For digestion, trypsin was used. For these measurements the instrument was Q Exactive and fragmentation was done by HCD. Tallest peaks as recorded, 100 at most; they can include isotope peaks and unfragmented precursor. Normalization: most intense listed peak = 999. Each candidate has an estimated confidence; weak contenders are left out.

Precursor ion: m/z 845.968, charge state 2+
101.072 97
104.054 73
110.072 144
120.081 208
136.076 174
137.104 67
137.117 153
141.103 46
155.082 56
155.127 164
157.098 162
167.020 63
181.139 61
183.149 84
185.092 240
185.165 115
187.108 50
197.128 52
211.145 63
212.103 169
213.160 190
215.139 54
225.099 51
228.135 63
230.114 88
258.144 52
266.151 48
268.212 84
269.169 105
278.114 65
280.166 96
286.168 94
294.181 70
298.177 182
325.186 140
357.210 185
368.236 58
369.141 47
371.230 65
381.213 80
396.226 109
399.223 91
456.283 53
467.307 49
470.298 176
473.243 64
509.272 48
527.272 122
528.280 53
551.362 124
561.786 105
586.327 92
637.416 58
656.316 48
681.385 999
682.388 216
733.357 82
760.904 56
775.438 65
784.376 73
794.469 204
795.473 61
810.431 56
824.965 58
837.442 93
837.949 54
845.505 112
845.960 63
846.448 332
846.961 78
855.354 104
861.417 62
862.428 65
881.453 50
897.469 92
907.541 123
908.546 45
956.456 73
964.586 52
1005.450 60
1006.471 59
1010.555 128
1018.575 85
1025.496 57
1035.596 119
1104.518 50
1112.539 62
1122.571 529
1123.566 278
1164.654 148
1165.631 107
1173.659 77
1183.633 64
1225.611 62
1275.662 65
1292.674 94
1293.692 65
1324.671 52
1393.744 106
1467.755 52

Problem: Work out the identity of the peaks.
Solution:
ion	m/z
Imm-Q	101.072
Imm-M	104.054
y1-H2O	137.117
y1	155.127
a2	157.098
b2	185.092
b3-H2O	280.166
y2	286.168
b3	298.177
internal-IPN	325.186
y3	357.210
a4	371.230
b4-H2O	381.213
internal-PNLA	396.226
b4	399.223
b5-H2O	509.272
b6	656.316
y6	681.385
y6 M+1	682.388
b7	784.376
y7	794.469
y7 M+1	795.473
prec-NH3^2	837.442
prec-NH3^2 M+1	837.949
b8	897.469
y8	907.541
y8 M+1	908.546
b9	1010.555
y9-NH3	1018.575
y9	1035.596
y10	1164.654
y12	1393.744

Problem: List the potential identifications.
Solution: SPLTQEQLIPNLAMK(+8) (prob. 0.99)

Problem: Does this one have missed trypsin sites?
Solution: No, none.

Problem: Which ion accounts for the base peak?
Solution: The ion y6 gives the peak at m/z 681.385; it corresponds to the last 6 residues (PNLAMK), charge 1+.